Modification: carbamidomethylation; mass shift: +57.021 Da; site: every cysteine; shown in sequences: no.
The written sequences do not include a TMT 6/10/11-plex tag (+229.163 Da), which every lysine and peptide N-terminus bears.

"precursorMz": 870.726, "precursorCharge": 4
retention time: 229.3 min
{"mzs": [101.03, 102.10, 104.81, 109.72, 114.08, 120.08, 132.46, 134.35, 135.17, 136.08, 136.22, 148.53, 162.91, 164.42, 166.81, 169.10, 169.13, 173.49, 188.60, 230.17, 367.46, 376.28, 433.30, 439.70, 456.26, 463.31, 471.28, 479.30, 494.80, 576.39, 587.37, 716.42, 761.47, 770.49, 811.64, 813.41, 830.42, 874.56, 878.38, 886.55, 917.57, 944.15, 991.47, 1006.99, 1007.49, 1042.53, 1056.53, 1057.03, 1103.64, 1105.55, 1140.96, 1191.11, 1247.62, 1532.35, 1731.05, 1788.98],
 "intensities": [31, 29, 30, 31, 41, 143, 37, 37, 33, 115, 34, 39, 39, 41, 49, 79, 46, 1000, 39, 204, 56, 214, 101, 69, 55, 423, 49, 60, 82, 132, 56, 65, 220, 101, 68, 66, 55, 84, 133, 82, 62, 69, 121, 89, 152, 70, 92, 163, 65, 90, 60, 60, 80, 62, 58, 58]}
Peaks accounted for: 376.28 -> y(1); 463.31 -> y(2); 576.39 -> y(3); 761.47 -> y(5); 874.56 -> y(6); 878.38 -> b(6); 991.47 -> b(7); 1006.99 -> b(13)^2+; 1056.53 -> b(14)^2+; 120.08 -> immonium F; 230.17 -> cleaved tag; 1007.49 -> b(13)^2+ iso1; 1057.03 -> b(14)^2+ iso1
Hits:
  GSNTCELIFEDCKVPAVNILGQLSK (prob. 90%)
Mods: only the fixed ones
Calculated monoisotopic mass: 3478.8772 Da
Explained intensity: 39%
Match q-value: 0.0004
Stretches of unproven order: G1-E6, I8-K13, P15-I19, G21-Q22

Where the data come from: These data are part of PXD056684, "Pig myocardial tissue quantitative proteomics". Sampled organism(s): Sus scrofa domesticus. Sample conditions: strain: Large White; material: myocardial tissue. Proteins were cut into peptides with trypsin. Instrument and fragmentation method: Orbitrap Fusion, HCD.